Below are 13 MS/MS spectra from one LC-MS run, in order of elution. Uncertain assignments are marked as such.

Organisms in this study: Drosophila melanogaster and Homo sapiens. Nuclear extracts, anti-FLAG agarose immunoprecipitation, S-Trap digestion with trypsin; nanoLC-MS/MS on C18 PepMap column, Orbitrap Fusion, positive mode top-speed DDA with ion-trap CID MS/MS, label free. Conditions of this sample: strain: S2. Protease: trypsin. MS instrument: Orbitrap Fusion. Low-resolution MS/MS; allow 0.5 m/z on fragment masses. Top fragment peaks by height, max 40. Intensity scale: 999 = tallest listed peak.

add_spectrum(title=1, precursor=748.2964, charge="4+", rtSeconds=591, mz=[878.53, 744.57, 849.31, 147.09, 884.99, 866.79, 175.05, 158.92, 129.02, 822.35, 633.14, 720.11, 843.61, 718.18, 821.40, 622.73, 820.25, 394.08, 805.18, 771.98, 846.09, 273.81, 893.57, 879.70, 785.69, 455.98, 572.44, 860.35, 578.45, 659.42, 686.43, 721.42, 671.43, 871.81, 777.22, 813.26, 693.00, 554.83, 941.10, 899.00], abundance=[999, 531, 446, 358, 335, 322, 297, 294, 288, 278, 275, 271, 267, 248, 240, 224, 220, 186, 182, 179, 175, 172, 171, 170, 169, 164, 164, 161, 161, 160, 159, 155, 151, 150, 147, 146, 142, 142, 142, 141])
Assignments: 175.05 [y1], 273.81 [y4^2], 394.08 [b3], 633.14 [y5], 720.11 [y6], 813.26 [b14^2]
Top hit: KHQPSDSENEDDQDEDDDGNSSIEER - 90%
Mass error: -0.0 ppm | Observed mass: 2989.156 Da | Residues the ladder does not order: K1-Q3, P4-D14, E15-N20, I23-E25

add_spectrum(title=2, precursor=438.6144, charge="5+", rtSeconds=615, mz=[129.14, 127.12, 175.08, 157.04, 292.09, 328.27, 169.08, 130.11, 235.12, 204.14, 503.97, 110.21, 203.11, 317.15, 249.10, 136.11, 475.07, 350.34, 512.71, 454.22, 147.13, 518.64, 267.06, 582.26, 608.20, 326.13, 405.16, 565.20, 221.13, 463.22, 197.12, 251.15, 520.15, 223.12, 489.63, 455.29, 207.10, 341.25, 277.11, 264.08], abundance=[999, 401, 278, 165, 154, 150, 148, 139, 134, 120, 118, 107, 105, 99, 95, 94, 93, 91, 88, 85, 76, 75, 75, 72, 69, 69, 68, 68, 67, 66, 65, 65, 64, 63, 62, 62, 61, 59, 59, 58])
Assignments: nothing assigned
Top hit: none found
Observed mass: 2188.036 Da

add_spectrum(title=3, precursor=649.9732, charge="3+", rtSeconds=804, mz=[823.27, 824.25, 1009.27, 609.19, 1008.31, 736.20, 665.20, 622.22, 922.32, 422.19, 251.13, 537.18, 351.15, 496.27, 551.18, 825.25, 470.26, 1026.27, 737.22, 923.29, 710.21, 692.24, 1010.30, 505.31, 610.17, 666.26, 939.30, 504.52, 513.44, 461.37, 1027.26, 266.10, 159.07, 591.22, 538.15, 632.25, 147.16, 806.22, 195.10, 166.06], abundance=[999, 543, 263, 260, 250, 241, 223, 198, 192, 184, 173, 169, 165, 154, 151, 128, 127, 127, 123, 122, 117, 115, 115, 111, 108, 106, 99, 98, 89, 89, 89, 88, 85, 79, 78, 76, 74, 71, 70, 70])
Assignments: nothing assigned
Top hit: none found
Observed mass: 1946.898 Da

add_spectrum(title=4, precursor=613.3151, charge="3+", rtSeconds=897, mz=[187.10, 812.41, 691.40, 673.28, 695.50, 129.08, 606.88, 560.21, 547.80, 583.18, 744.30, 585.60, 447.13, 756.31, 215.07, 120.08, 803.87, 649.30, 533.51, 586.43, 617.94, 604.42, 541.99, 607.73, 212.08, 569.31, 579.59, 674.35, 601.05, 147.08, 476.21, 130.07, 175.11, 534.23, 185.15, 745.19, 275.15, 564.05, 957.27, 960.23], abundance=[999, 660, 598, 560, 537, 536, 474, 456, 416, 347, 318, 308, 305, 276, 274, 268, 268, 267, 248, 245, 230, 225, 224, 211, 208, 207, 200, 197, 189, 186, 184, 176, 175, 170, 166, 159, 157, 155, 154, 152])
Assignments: 120.08 [F immonium], 175.11 [y1], 187.10 [a2], 215.07 [b2], 447.13 [y4], 541.99 [y14^3], 547.80 [b9^2], 560.21 [y5], 579.59 [y15^3], 583.18 [b10^2], 617.94 [y11-18^2], 673.28 [y6], 674.35 [y6 M+1], 695.50 [y12^2], 744.30 [y7], 745.19 [y7 M+1], 812.41 [y14^2], 957.27 [b8]
Top hit: TLSFHQENHALLASNR - 99%
Mass error: +0.2 ppm | Observed mass: 1836.923 Da | Residues the ladder does not order: S3-F4, H5-N8, A13-N15

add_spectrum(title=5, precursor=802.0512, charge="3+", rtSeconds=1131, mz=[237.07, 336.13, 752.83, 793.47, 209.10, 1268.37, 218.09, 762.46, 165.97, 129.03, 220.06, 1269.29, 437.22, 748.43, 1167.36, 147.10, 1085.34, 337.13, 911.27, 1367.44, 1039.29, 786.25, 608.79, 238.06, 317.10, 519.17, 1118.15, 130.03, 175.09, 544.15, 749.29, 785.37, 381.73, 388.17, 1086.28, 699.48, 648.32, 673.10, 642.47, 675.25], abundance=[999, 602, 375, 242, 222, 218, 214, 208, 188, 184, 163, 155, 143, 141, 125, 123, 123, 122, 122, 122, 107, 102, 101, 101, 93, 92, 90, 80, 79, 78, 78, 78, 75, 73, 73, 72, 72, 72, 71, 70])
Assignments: 129.03 [a1 or y1-18], 147.10 [y1], 437.22 [b8^2], 673.10 [b6], 786.25 [b7], 793.47 [b16-18^2]
Top hit: RDQTTAISNNADASASNYLTYK - 60%
Observed mass: 2403.132 Da

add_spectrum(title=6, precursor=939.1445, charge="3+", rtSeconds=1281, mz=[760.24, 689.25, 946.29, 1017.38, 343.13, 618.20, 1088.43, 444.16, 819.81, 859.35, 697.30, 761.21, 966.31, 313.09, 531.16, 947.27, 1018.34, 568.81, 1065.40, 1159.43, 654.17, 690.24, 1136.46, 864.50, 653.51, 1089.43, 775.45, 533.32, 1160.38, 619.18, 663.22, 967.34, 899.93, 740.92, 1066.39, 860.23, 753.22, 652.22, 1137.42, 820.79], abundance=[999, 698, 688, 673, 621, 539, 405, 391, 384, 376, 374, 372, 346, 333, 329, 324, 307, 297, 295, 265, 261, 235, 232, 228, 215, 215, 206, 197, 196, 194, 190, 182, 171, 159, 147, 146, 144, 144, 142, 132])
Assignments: 313.09 [b3], 343.13 [y3], 444.16 [y4], 531.16 [y5], 533.32 [b10^2], 568.81 [b11^2], 618.20 [y6], 619.18 [y6 M+1], 652.22 [b6], 689.25 [y7], 690.24 [y7 M+1], 740.92 [b15-18^2], 753.22 [b7], 760.24 [y8], 761.21 [y8 M+1], 819.81 [b17-18^2], 859.35 [y9], 860.23 [y9 M+1], 864.50 [b18^2], 899.93 [b19^2], 946.29 [y10], 947.27 [y10 M+1], 966.31 [b9], 967.34 [b9 M+1], 1017.38 [y11], 1018.34 [y11 M+1], 1065.40 [b10], 1066.39 [b10 M+1], 1088.43 [y12], 1089.43 [y12 M+1], 1136.46 [b11], 1137.42 [b11 M+1], 1159.43 [y13], 1160.38 [y13 M+1]
Top hit: LAQPNQTNVVASTSSSAAAASVAASSTPAR - 99%
Mass error: +0.3 ppm | Observed mass: 2814.412 Da | Residues the ladder does not order: L1-Q3, P4-Q6, N8-V9, S12-A17, P28-R30

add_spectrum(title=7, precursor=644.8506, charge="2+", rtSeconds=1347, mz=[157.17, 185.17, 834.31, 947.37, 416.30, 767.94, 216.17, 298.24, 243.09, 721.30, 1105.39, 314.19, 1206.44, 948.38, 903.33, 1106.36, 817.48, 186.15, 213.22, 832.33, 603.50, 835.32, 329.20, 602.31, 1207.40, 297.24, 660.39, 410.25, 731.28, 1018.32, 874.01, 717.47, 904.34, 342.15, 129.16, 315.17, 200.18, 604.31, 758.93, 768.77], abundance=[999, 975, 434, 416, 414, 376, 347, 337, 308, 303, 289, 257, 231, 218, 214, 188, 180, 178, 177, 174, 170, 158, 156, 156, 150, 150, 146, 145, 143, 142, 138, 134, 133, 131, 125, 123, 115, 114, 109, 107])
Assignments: 129.16 [b2 or y1-18], 243.09 [b3], 314.19 [a4], 342.15 [b4], 602.31 [y6-18], 721.30 [y7], 834.31 [y8], 835.32 [y8 M+1], 947.37 [y9], 948.38 [y9 M+1]
Top hit: AGNVLLTMEGGVK - 90%
Mass error: +0.8 ppm | Observed mass: 1287.687 Da | Residues the ladder does not order: A1-N3, T7-K13

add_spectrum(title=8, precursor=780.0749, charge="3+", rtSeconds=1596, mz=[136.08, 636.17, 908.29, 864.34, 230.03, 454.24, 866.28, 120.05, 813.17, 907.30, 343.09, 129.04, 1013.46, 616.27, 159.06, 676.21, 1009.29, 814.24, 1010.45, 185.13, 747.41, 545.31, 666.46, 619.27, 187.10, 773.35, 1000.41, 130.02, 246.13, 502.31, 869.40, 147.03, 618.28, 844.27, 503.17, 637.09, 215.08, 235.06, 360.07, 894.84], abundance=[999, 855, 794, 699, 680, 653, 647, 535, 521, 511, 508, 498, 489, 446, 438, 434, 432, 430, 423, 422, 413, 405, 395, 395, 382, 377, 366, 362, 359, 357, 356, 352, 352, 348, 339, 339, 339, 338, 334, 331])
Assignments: nothing assigned
Top hit: no reliable match
Observed mass: 2337.203 Da

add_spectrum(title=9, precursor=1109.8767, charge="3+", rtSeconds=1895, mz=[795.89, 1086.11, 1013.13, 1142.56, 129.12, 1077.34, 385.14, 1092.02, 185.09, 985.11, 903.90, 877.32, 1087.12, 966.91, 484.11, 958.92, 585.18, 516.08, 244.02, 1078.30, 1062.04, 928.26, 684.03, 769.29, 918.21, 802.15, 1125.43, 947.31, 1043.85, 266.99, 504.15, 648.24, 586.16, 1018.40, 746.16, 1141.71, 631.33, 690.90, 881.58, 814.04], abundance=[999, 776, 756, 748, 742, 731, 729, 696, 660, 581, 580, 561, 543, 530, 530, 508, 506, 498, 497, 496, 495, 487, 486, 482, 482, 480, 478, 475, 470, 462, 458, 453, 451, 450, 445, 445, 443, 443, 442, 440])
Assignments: 504.15 [b4], 795.89 [y15^2], 918.21 [b16^2]
Top hit: LDKFELDALGYETIEPIGGSHSNITSMFSR - 60%
Observed mass: 3326.608 Da

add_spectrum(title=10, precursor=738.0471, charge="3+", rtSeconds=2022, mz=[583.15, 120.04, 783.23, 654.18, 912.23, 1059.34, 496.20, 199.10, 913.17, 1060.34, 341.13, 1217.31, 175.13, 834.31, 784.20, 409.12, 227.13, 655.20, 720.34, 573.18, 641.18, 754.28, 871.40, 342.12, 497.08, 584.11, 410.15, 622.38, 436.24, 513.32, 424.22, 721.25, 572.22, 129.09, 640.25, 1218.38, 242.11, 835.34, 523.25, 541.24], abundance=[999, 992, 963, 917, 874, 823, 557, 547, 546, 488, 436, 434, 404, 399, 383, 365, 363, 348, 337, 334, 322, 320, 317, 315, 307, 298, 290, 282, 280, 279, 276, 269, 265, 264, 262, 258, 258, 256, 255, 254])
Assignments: 120.04 [F immonium], 175.13 [y1], 199.10 [a2], 227.13 [b2], 341.13 [b3], 409.12 [y3], 424.22 [b4-18], 496.20 [y4], 513.32 [a5], 523.25 [b5-18], 541.24 [b5], 583.15 [y5], 584.11 [y5 M+1], 622.38 [b6-18], 640.25 [b6], 654.18 [y6], 655.20 [y6 M+1], 754.28 [b7], 783.23 [y7], 784.20 [y7 M+1], 912.23 [y8], 913.17 [y8 M+1], 1059.34 [y9], 1060.34 [y9 M+1], 1217.31 [y11], 1218.38 [y11 M+1]
Top hit: ILNTVVNLQSAFEEASSYAR - 99%
Mass error: +1.0 ppm | Observed mass: 2211.119 Da | Residues the ladder does not order: T4-V5, L8-Q9, S10-A11, Y18-A19

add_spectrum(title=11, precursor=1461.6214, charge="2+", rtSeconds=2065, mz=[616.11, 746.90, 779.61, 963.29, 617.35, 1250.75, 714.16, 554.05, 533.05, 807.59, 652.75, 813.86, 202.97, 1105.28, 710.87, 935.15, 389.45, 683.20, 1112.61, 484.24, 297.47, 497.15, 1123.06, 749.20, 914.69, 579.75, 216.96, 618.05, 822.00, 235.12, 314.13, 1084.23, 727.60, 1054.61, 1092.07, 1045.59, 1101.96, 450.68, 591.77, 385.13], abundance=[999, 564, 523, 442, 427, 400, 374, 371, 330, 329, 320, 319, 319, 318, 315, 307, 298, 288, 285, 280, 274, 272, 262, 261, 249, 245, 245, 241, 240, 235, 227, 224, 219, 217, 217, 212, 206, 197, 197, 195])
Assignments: 385.13 [b4-18], 616.11 [y5], 963.29 [y8], 1092.07 [y9]
Top hit: LSSDTDFDALEEGGMFDEDTMPIQMK - 60%
Observed mass: 2921.228 Da

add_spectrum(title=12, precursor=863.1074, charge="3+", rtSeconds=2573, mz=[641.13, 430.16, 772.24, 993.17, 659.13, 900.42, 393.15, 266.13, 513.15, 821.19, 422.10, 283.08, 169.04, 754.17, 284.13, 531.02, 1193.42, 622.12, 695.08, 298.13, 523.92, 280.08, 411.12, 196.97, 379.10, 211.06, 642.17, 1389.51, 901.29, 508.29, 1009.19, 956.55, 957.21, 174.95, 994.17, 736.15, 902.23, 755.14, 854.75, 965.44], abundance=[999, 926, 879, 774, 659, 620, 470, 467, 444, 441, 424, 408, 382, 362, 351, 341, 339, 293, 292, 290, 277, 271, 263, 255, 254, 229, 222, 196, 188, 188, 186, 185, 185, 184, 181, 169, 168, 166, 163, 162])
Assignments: 169.04 [b2-18], 298.13 [b3-18], 430.16 [b4], 659.13 [y7], 736.15 [b14^2], 772.24 [b7-17], 900.42 [y19^2], 965.44 [b19^2]
Top hit: GEENLMDAQVKAIADTGANVVVTGGK - 60%
Observed mass: 2586.300 Da

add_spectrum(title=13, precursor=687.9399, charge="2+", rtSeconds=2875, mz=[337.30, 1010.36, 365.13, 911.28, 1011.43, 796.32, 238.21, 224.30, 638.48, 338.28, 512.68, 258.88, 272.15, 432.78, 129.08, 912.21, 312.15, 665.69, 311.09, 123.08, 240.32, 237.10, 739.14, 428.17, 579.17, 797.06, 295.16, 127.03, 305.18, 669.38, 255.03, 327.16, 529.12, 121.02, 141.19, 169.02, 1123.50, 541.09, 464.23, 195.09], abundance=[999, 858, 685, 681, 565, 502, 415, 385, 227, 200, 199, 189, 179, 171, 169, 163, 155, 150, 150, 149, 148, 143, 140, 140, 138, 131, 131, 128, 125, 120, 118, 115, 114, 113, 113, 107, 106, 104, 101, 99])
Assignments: nothing assigned
Top hit: unassigned
Observed mass: 1373.865 Da